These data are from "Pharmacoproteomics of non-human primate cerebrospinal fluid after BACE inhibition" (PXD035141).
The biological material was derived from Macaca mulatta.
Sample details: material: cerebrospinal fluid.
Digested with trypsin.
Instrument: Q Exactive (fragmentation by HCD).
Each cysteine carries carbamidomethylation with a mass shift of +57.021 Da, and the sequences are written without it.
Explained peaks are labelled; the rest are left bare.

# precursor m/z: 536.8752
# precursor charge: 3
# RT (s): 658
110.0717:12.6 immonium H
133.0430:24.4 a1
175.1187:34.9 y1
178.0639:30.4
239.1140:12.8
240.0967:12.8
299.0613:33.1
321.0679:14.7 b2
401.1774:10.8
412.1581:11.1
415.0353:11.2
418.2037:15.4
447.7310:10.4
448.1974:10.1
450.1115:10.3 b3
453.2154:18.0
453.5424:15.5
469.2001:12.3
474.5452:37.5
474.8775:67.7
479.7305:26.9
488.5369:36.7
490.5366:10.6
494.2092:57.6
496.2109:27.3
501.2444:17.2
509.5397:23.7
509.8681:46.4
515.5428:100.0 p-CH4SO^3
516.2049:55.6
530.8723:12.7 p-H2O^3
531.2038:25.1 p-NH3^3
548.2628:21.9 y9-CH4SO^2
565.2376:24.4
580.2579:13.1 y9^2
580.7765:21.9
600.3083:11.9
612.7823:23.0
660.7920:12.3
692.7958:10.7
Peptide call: CCEHGM[Oxidation]RENPM[Oxidation]R - 90%
Elemental formula: C59H97N23O22S4 | Mass error: -1.5 ppm | Intensity explained: 27% | Stretches of unproven order: H4-M11